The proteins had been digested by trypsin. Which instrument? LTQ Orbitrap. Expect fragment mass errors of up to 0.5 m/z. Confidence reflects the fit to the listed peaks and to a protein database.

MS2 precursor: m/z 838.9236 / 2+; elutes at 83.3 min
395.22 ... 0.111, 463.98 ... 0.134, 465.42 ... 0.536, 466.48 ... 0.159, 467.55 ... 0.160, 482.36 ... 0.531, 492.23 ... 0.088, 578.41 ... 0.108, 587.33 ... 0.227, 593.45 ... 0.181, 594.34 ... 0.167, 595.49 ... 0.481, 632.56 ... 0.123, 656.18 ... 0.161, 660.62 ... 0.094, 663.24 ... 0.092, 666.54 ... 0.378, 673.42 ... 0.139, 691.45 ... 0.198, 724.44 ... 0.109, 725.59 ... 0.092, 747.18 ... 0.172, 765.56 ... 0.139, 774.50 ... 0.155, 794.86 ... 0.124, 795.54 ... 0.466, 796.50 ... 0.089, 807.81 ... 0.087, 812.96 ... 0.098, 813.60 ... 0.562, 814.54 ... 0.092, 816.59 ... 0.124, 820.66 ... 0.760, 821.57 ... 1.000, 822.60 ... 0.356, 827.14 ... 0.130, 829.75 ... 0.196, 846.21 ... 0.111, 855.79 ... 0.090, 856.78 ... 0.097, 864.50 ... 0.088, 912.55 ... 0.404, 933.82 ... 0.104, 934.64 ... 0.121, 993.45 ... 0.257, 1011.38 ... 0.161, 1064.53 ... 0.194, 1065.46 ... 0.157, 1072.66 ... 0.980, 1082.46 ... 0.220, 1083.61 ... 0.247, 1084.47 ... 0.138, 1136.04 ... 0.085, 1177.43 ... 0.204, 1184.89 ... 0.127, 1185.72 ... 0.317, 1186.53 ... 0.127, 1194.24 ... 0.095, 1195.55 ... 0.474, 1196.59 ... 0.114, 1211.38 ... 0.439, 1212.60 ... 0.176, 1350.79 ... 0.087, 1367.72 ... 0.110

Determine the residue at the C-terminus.
It is lysine (K).

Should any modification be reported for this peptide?
Yep: carbamidomethylation on C7 and a heavy SILAC label on K15.

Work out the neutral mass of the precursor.
1675.833 Da, from (m/z − 1.00728) × 2.

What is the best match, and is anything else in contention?
- TGEGFLC(cam)VFAINNTK(+6), 99%

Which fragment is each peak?
482.36: y4 | 595.49: y5 | 666.54: y6 | 813.60: y7 | 912.55: y8 | 1072.66: y9 | 1185.72: y10 | 593.45: y10^2 | 492.23: b5 | 765.56: b7 | 864.50: b8 | 1011.38: b9 | 1082.46: b10 | 1195.55: b11 | 578.41: y5-NH3 | 587.33: b6-H2O | 993.45: b9-H2O | 1064.53: b10-H2O | 814.54: y7 isotope | 1065.46: b10-H2O isotope | 1186.53: y10 isotope | 1196.59: b11 isotope